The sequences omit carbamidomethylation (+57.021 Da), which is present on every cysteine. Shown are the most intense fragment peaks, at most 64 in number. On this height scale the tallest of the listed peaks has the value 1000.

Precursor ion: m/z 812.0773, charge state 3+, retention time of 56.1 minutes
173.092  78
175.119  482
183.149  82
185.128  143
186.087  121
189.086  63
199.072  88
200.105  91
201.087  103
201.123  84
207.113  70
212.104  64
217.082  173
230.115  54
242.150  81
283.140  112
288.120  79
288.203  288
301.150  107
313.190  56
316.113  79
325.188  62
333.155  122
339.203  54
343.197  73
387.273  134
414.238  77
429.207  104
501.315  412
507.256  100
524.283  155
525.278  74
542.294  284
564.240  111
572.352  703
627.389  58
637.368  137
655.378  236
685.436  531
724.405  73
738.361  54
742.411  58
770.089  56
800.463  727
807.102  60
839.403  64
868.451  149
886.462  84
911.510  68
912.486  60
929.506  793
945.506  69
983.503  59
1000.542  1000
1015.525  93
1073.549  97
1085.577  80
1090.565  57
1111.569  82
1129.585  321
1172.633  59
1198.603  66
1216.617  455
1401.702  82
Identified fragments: y1 (175.119), y2 (288.203), y3 (387.273), y4 (501.315), y5 (572.352), y6 (685.436), y7 (800.463), y8 (929.506), y9 (1000.542), y10 (1129.585), y11 (1216.617), y13 (1401.702), b2 (185.128), b3 (242.150), b4 (343.197), b5 (414.238), b6 (542.294), b7 (655.378), b8 (742.411), b10 (886.462), y8-NH3 (912.486), y10-H2O (1111.569), y11-H2O (1198.603), b4-H2O (325.188), b6-H2O (524.283), b7-H2O (637.368), b8-H2O (724.405), b10-H2O (868.451), b11-H2O (1015.525), TA internal (173.092), GQ internal (186.087), SE-CO internal (189.086), SE-H2O internal (199.072), AQ internal (200.105), EA internal (201.087), IS internal (201.123), AGT-H2O internal (212.104), SE internal (217.082), AGT internal (230.115), TAQ-H2O internal (283.140), SEA internal (288.120), TAQ internal (301.150), AQI internal (313.190), AED internal (316.113), FGQ internal (333.155)
Best match: IAGTAQISGSFGQSEAEDLANVLR
Posterior probability: 99%
Modifications: none | Calculated mass: 2433.2136 Da | Error: -1.4 ppm | Explained intensity: 87% | Backbone bonds with an ion: 20 of 23 | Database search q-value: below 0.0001 | Protein match: Protein translocase subunit SecD (secD, Q0RNU3) | Protein positions: 402-425

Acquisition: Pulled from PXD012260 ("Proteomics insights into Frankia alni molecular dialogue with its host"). The sample derives from Frankia alni ACN14a. The sample: strain: ACN14a. Proteolysis: trypsin. Spectra were acquired on Q Exactive.